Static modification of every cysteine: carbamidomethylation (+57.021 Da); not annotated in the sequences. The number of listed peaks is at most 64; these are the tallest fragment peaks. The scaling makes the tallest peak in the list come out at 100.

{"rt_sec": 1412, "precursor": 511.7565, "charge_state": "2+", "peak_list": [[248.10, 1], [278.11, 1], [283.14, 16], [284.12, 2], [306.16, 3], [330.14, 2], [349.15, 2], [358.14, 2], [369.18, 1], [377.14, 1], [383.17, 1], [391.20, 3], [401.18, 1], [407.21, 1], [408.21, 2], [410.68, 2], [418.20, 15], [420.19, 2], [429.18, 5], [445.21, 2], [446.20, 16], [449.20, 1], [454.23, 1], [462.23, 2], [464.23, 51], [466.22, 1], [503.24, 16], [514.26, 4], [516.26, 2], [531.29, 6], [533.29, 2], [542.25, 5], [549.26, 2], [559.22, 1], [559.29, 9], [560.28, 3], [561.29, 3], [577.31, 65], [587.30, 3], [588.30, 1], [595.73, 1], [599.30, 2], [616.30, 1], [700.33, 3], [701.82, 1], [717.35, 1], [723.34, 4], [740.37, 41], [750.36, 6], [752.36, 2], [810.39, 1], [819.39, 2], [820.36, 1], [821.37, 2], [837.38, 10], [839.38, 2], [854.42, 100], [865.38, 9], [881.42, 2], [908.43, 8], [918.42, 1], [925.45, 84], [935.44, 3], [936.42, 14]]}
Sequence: PANYLGTMR 99%
Modifications: none
Formula: C44H71N13O13S
Calculated monoisotopic mass: 1021.5015 Da
Matched intensity: 83%
Backbone bonds with an ion: 7 of 8
Taxon: Mycobacterium phage
Peptide ends: one end was not made by the enzyme
Peak identities: 283.14 = b3 | 306.16 = y2 | 349.15 = ANY internal | 391.20 = NYL internal | 407.21 = y3 | 418.20 = a4 | 429.18 = b4-NH3 | 446.20 = b4 | 464.23 = y4 | 503.24 = precursor-NH3^2 | 531.29 = a5 | 542.25 = b5-NH3 | 559.29 = b5 | 560.28 = y5-NH3 | 577.31 = y5 | 616.30 = b6 | 700.33 = b7-NH3 | 717.35 = b7 | 723.34 = y6-NH3 | 740.37 = y6 | 837.38 = y7-NH3 | 854.42 = y7 | 908.43 = y8-NH3 | 925.45 = y8

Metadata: Origin (species): Mycobacterium phage Bxb1. Protease used: trypsin. Analysis was carried out on timsTOF Pro 2.